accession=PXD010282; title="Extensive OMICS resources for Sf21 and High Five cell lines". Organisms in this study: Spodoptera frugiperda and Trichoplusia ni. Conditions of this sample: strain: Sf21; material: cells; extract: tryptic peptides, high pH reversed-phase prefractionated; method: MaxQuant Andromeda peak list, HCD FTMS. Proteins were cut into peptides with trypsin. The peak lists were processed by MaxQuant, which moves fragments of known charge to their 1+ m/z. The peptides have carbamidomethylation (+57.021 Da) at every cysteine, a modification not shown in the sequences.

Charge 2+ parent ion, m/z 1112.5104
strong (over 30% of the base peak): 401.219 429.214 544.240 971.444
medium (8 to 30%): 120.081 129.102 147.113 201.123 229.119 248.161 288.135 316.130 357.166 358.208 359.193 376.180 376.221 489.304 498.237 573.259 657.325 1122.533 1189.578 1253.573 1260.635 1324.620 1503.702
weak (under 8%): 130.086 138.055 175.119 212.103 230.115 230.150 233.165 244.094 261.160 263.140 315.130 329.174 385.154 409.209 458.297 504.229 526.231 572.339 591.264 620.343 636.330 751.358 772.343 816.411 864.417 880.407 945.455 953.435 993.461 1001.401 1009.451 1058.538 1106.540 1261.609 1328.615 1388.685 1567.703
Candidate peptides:
1) [-17.0265]-QGFLDLDQAMLEEDM[+15.9949]LQTK: 60%
2) [-17.0265]-QGFLDLDQAM[+15.9949]LEEDMLQTK: 35%
The site of the modification is ambiguous.
Precursor neutral mass: 2223.006 Da
Fragment annotation (first sequence):
b5	544.240
a4	401.219
b4	429.214
b9	971.444
imm. F	120.081
y2	248.161
int. LD	229.119
b6	657.325
y4	489.304
y10-CH4SO	1189.578
y1-H2O	129.102
b3	316.130
y3-NH3	359.193
y1	147.113
y3-H2O	358.208
y10	1253.573
y13-CH4SO	1503.702
y11	1324.620
y3	376.221
int. LD-CO	201.123
y9	1122.533
a3	288.135
y9-CH4SO	1058.538
b9-H2O	953.435
y8	1009.451
int. DQA	315.130
y1-NH3	130.086
int. DQ	244.094
int. FL	261.160
y7	880.407
y6	751.358
int. QT-H2O	212.103
y5-CH4SO	572.339
b7	772.343
y2-H2O	230.150
y5	636.330
y13	1567.703
int. FL-CO	233.165
int. QT	230.115
y7-CH4SO	816.411
y8-CH4SO	945.455
b5-H2O	526.231